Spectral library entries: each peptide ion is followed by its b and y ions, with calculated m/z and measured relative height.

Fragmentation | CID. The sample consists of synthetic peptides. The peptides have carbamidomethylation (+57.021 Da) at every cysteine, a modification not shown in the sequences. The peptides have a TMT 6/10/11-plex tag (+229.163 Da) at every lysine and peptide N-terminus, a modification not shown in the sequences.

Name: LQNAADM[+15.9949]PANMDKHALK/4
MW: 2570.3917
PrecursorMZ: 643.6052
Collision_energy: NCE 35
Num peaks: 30
343.254 3 b1
349.232 3 y4++
352.243 19 y5+++
376.276 11 y1
434.265 3 y7+++
471.313 6 b2
472.280 6 y8+++
489.360 17 y2
495.959 3 y9+++
527.860 28 y5++
560.397 14 y3
577.321 22 y11+++
585.356 25 b3
615.664 14 y12+++
650.894 8 y7++
656.393 14 b4
663.022 3 y14+++
671.341 17 b14+++
695.020 17 b15+++
697.456 6 y4
707.916 39 y8++
727.430 17 b5
732.715 3 b16+++
743.434 11 y9++
791.961 100 y10++
842.457 28 b6
865.478 6 y11++
922.992 3 y12++
937.979 3 b13++
989.492 14 b7

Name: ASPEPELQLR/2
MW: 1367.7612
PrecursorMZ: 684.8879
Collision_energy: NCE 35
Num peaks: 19
288.203 2 y2
301.207 26 b1
378.224 1 y6++
388.239 39 b2
416.262 3 y3
485.292 1 b3
529.346 54 y4
534.788 2 y9++
614.335 100 b4
658.388 2 y5
711.387 2 b5
755.441 95 y6
840.430 59 b6
884.484 3 y7
953.514 17 b7
981.536 70 y8
1068.568 41 y9
1081.573 22 b8
1194.657 20 b9

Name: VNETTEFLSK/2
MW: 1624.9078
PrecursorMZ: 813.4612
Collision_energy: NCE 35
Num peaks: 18
329.239 38 b1
376.276 35 y1
443.282 22 b2
463.308 73 y2
572.324 55 b3
576.392 41 y3
673.372 30 b4
723.460 88 y4
774.419 21 b5
852.503 34 y5
903.462 85 b6
953.551 52 y6
1050.531 60 b7
1054.598 84 y7
1163.615 62 b8
1183.641 27 y8
1250.647 22 b9
1297.684 100 y9

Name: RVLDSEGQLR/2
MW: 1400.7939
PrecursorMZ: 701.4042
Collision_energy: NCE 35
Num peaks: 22
288.203 1 y2
345.182 3 y6++
386.271 9 b1
400.745 1 b5++
402.696 1 y7++
465.266 2 b6++
473.283 34 y4
485.340 3 b2
557.806 15 b8++
598.424 8 b3
602.326 4 y5
614.348 15 b9++
689.358 80 y6
713.451 100 b4
800.483 3 b5
804.385 5 y7
917.469 4 y8
929.525 16 b6
986.547 1 b7
1016.537 12 y9
1114.605 4 b8
1227.689 10 b9

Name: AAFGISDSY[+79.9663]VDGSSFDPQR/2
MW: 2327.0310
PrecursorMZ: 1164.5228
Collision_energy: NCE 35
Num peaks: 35
372.244 6 b2
400.230 84 y3
515.257 2 y4
519.313 10 b3
554.257 2 y10++
576.334 15 b4
662.326 4 y5
675.772 3 y11++
689.418 23 b5
719.288 2 y12++
749.358 8 y6
776.450 8 b6
836.390 2 y7
876.859 4 y15++
891.477 74 b7
893.411 100 y8
905.370 6 y16++
978.509 9 b8
1008.438 17 y9
1014.423 3 y18++
1107.506 12 y10
1221.539 5 b9
1320.607 11 b10
1350.536 4 y11
1435.634 80 b11
1437.568 42 y12
1492.656 5 b12
1552.595 9 y13
1579.688 5 b13
1639.627 15 y14
1752.711 4 y15
1809.733 7 y16
1813.788 5 b15
1928.815 77 b16
1956.801 4 y17

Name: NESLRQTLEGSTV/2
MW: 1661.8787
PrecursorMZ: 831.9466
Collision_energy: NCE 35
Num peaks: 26
344.213 14 b1
473.256 28 b2
479.269 5 b6++
492.230 2 y5
529.793 10 b7++
560.288 16 b3
586.335 26 b8++
595.822 2 y11++
605.314 3 y6
650.857 100 b9++
660.344 6 y12++
673.372 18 b4
679.367 26 b10++
706.362 3 y7
722.883 52 b11++
773.407 91 b12++
957.531 5 b6
990.521 10 y9
1058.579 7 b7
1103.605 8 y10
1171.663 11 b8
1190.638 31 y11
1300.706 11 b9
1319.680 10 y12
1357.727 5 b10
1444.759 5 b11

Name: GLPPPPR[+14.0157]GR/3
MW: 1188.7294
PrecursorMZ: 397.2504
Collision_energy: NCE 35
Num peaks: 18
175.119 6 y1
201.632 5 y3++
232.140 5 y2
250.159 10 y4++
287.192 55 b1
298.685 20 y5++
347.211 41 y6++
400.276 100 b2
402.257 4 y3
452.280 8 y8++
479.805 6 b7++
497.328 14 b3
499.310 27 y4
508.316 6 b8++
594.381 1 b4
596.363 35 y5
693.415 14 y6
790.468 3 y7

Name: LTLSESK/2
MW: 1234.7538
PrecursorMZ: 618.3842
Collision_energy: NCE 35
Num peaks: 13
343.254 37 b1
376.276 24 y1
444.302 36 b2
447.261 5 y6++
463.308 62 y2
557.386 65 b3
592.350 27 y3
644.418 21 b4
679.382 64 y4
773.461 42 b5
792.466 40 y5
860.493 10 b6
893.514 100 y6

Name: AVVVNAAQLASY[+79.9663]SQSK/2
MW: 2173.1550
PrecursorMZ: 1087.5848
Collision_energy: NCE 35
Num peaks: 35
376.276 35 y1
400.276 35 b2
463.308 15 y2
499.344 45 b3
591.366 4 y3
596.794 1 y8++
598.413 47 b4
678.398 35 y4
696.342 2 y10++
712.456 52 b5
783.493 55 b6
788.882 3 y12++
838.416 2 y13++
854.530 68 b7
887.951 1 y14++
921.428 22 y5
937.485 1 y15++
982.588 93 b8
1008.460 100 y6
1079.497 64 y7
1095.672 36 b9
1166.709 56 b10
1192.581 50 y8
1253.741 22 b11
1320.640 3 y9
1391.677 64 y10
1462.714 30 y11
1496.771 11 b12
1576.757 42 y12
1583.803 3 b13
1675.825 31 y13
1711.862 6 b14
1774.894 21 y14
1798.894 22 b15
1873.962 10 y15

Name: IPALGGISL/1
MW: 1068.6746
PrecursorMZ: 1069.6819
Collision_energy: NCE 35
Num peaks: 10
343.254 14 b1
440.307 2 b2
511.344 12 b3
559.345 4 y6
624.428 23 b4
681.450 12 b5
727.435 100 y8
738.471 31 b6
851.555 69 b7
938.587 37 b8